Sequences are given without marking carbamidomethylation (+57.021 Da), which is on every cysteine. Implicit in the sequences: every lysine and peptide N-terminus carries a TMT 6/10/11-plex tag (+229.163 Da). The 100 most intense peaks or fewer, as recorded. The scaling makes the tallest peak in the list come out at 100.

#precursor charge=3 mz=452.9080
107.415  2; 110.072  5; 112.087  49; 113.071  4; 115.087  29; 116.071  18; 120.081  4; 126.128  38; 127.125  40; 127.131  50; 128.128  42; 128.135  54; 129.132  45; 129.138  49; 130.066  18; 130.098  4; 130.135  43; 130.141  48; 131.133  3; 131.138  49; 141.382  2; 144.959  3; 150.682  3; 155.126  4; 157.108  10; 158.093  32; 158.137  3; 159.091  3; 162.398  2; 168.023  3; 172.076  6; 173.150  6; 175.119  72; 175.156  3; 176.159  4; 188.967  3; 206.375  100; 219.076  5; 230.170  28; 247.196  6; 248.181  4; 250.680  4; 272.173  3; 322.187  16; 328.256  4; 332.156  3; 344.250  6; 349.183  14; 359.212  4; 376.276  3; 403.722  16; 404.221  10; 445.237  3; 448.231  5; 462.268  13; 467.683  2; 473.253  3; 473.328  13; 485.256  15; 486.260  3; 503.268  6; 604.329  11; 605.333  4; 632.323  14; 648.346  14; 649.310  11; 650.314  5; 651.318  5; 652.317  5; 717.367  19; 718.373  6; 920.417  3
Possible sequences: {"RRS(+79.97)WLSSR": "99%"}
Modified residues: phosphorylation on S3
Elemental formula: C52[13C]4H95N19[15N]O17P
Error: -0.3 ppm
Matched intensity: 64%
Bonds covered: 4 of 7
Organism: Homo sapiens
Order not shown by the fragments: R1-S3
Fragment matches: y1 at 175.12, y3 at 349.18, y4 at 462.27, y5 at 648.35, b4++ at 448.23, y1-H2O at 157.11, y1-NH3 at 158.09, y3-NH3 at 332.16, y4-NH3 at 445.24, y6-H3PO4 at 717.37, R-NH3 immonium at 112.09, W immonium at 159.09, cleaved tag at 230.17, tag reporter at 126.13, tag reporter at 127.13, tag reporter at 127.13, tag reporter at 128.13, tag reporter at 128.14, tag reporter at 129.13, tag reporter at 129.14, tag reporter at 130.14, tag reporter at 130.14, tag reporter at 131.13, tag reporter at 131.14, y6-H3PO4 M+1 at 718.37

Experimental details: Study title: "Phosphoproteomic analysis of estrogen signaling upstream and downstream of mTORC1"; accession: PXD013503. The biological material was derived from Homo sapiens. The sample: strain: MCF-7; material: cells; mixed conditions: estrogen; estrogen plus rapamycin. Source instrument: Q Exactive.